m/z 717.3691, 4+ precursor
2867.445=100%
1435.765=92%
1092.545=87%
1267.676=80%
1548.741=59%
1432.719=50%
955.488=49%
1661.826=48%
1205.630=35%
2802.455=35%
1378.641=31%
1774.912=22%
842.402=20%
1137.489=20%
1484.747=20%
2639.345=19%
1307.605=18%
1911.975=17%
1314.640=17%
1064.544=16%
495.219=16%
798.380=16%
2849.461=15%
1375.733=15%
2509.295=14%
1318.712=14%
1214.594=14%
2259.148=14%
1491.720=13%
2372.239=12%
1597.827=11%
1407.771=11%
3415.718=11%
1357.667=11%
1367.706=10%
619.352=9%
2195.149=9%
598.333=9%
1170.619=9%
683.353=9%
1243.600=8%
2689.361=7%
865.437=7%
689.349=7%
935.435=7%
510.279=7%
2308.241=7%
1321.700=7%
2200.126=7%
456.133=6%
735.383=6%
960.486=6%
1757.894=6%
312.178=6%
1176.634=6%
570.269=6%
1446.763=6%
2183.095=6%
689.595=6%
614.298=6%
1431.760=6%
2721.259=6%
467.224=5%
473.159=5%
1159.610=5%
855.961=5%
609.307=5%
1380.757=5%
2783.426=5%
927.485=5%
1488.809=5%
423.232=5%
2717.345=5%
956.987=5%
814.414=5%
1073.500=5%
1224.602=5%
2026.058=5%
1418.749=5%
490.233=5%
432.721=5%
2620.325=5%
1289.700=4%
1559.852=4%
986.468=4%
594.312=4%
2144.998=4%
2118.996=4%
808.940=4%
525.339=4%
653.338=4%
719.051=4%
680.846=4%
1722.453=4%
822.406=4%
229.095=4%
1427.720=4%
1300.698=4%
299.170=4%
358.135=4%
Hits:
#1 LDEHIAYLHLLGIAGISDHDLM(+15.99)FTR: 99%
Mods: oxidation on M22 | Molecular formula: C129H200N34O38S | Precursor error: -0.4 ppm | Backbone bonds with an ion: 18 of 24 | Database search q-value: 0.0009 | Protein match: DNA excision repair protein ERCC-6-like (Ercc6l, Q8BHK9)
Labelled peaks: b9+ at 1092.545; y14+ at 1548.741; b8+ at 955.488; y15+ at 1661.826; b10+ at 1205.630; y12+ at 1378.641; y16+ at 1774.912; b7+ at 842.402; y9+ at 1137.489; y14-CH4SO+ at 1484.747; y11+ at 1307.605; y17+ at 1911.975; y12-CH4SO+ at 1314.640; a9+ at 1064.544; b4+ at 495.219; y6+ at 798.380; b12+ at 1375.733; y22+ at 2509.295; b11+ at 1318.712; y20+ at 2259.148; y13+ at 1491.720; y21+ at 2372.239; y15-CH4SO+ at 1597.827; y5-CH4SO+ at 619.352; y20-CH4SO+ at 2195.149; y5+ at 683.353; y11-CH4SO+ at 1243.600; y24-CH4SO+ at 2689.361; y7+ at 935.435; y21-CH4SO+ at 2308.241; y16-NH3+ at 1757.894; y4+ at 570.269; a4+ at 467.224; a8+ at 927.485; b13+ at 1488.809; y3+ at 423.232; y9-CH4SO+ at 1073.500; y23-H2O+ at 2620.325; b14+ at 1559.852; y8-CH4SO+ at 986.468; b10-H2O++ at 594.312; b15++ at 808.940; y15-H2O++ at 822.406; y13-CH4SO+ at 1427.720; b11-H2O+ at 1300.698; int GIAG at 299.170

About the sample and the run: The sample under study is from Mus musculus. Recorded for this sample: treatment: proximity-dependent biotinylation of Lima1 interactors; extract: anti-biotin antibody enrichment of biotinylated peptides. Proteins were cut into peptides with trypsin. MS instrument: timsTOF Pro. Processing: isotope clusters collapsed and converted to charge 1; other peaks left as measured.